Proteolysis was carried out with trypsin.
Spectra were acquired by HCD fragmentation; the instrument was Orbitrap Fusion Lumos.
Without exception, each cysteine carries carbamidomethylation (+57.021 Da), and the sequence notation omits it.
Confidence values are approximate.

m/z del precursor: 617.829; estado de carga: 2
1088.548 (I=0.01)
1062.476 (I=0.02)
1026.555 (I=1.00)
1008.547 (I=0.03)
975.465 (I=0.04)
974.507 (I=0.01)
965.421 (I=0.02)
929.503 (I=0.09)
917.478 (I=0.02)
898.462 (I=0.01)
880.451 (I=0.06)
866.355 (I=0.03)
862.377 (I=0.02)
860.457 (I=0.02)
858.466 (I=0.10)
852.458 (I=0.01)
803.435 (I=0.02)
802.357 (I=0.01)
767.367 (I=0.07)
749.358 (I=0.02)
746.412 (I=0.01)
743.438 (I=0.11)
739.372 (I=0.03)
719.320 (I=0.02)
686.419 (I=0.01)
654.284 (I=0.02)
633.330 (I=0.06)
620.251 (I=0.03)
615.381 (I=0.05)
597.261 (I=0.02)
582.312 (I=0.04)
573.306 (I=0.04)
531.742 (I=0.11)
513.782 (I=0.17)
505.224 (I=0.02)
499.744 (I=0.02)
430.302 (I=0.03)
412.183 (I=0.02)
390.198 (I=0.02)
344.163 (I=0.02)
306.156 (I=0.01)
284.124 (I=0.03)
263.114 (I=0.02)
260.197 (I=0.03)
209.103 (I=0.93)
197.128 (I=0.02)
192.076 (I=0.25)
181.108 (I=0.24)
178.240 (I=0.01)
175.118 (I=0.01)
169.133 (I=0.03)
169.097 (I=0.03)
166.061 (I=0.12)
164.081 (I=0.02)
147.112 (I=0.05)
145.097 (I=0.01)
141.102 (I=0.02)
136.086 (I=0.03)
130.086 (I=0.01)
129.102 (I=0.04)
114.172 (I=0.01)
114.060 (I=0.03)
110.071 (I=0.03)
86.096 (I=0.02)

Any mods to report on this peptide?
None.

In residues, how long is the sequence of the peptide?
The peptide is 13 residues long.

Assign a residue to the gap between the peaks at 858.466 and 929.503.
Measured gap 71.037 versus residue mass 71.037: a match to alanine (A).

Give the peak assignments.
147.112 is y1 +K, 260.197 is y2 +I, 430.302 is y4 +GL, 615.381 is y6 +GQ, 686.419 is y7 +A, 743.438 is y8 +G, 858.466 is y9 +D, 929.503 is y10 +A, 1026.555 is y11 +P, 513.782 is y11++, 582.312 is y12++ +H, 209.103 is b2 +AH, 306.156 is b3 +P, 862.377 is b10, 975.465 is b11 +L, 1088.548 is b12 +I, 129.102 is y1-H2O, 130.086 is y1-NH3, 1008.547 is y11-H2O, 573.306 is y12-H2O++, 181.108 is a2, 141.102 is internal PA-CO, 169.097 is internal PA, 284.124 is internal PAD, 412.183 is internal PADGA, 86.096 is immonium L/I, 110.071 is immonium H

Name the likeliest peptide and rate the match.
AHPADGAGQGLIK - 99%
Likely co-fragmented peptide: ATPVM[Oxidation]VDDNEK, 2+, precursor 617.78. Ions: 390.198 is y3, 505.224 is y4, 620.251 is y5, 719.320 is y6, 866.355 is y7, 965.421 is y8, 1062.476 is y9